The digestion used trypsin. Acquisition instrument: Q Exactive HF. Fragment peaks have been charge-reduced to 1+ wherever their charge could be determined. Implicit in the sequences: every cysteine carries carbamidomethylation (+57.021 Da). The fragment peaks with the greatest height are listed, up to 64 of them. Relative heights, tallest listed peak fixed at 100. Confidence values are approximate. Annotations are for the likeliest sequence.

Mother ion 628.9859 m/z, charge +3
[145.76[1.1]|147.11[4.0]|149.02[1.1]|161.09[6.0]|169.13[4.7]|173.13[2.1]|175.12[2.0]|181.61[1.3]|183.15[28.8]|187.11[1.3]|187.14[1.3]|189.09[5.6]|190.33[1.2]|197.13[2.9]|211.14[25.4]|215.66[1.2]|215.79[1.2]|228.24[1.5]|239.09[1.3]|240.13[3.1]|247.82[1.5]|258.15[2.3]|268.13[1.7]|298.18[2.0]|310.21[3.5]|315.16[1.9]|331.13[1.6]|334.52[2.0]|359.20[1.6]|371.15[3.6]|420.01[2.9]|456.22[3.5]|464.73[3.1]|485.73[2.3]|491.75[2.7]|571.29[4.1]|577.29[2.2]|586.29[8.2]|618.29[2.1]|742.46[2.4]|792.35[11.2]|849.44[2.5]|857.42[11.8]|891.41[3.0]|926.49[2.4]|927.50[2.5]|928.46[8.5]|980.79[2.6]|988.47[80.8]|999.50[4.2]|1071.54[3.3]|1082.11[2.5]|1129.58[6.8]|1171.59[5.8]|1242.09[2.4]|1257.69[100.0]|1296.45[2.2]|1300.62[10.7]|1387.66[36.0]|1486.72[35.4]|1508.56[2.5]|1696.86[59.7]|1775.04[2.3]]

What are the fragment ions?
[(175.12, "y1"), (571.29, "y5"), (857.42, "y8"), (928.46, "y9"), (464.73, "y9 2+"), (999.50, "y10"), (1171.59, "y12"), (586.29, "y12 2+"), (1300.62, "y13"), (1387.66, "y14"), (1486.72, "y15"), (1696.86, "y17"), (189.09, "b2"), (1129.58, "b12"), (577.29, "y12-H2O 2+"), (268.13, "b3-H2O"), (161.09, "a2"), (258.15, "a3"), (298.18, "internal-SPL"), (310.21, "internal-PLV"), (315.16, "internal-TAAA")]

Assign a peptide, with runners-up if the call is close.
TSPLVSETAAATQGHTASR
Match confidence: 0.99